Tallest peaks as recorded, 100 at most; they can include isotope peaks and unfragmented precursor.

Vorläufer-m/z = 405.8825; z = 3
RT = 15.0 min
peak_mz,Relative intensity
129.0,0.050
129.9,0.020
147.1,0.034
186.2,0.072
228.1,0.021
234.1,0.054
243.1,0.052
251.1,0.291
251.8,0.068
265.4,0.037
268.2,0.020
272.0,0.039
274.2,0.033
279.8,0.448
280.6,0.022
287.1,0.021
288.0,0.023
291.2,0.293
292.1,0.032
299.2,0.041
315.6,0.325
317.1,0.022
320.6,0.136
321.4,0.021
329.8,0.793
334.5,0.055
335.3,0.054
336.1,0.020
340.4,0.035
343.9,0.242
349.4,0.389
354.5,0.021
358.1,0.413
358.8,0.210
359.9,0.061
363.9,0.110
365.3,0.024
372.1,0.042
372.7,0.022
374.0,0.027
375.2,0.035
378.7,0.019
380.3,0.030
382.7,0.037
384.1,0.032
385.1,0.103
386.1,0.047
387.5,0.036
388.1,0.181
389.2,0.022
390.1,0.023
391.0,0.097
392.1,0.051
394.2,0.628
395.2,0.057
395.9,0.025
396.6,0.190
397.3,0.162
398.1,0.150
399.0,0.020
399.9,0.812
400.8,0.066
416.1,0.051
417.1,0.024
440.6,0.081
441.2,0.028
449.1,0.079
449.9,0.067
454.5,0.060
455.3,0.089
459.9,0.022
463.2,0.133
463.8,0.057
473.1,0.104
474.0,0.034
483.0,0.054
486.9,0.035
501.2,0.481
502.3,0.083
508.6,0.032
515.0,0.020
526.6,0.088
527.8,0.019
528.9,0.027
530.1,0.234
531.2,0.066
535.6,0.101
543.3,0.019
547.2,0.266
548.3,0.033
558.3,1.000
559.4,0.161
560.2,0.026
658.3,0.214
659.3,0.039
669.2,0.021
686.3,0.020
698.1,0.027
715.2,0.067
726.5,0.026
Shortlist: {"KGETGGQGPIGSK": "99%"}
Mods: none
Formula: C50H86N16O19
Matched intensity: 56%
Backbone bonds with an ion: 9 of 12
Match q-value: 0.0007
Observed mass: 1214.626 Da
Stretches of unproven order: K1-G2, E3-T4, P9-I10
Matched peaks: y6 at 558.3; parent-H2O+++ at 399.9; b7++ at 329.8; y5 at 501.2; y6++ at 279.8; b8++ at 358.1; b8-H2O++ at 349.4; y3 at 291.2; y7++ at 343.9; b6 at 530.1; b7 at 658.3; y6 iso1 at 559.4; b10++ at 463.2; b5 at 473.1; b12++ or y12-H2O++ at 535.6; b5-H2O at 455.3; y5 iso1 at 502.3; b2 at 186.2; b8 at 715.2; b6 iso1 at 531.2; y2 at 234.1; b4 at 416.1; b7 iso1 at 659.3; y1 at 147.1; b5 iso1 at 474.0; y7 at 686.3

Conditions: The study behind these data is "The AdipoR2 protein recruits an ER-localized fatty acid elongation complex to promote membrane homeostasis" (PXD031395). Organisms in this study: Caenorhabditis elegans and Homo sapiens. Experimental condition: material: whole worms; genotype: HA::PAQR-2 (endogenous tag); extract: anti-HA immunoprecipitate; method: Orbitrap Fusion, CID ion trap. The peptides result from digestion with trypsin. The data were collected using CID fragmentation. MS2 resolution: low (0.5 m/z tolerance).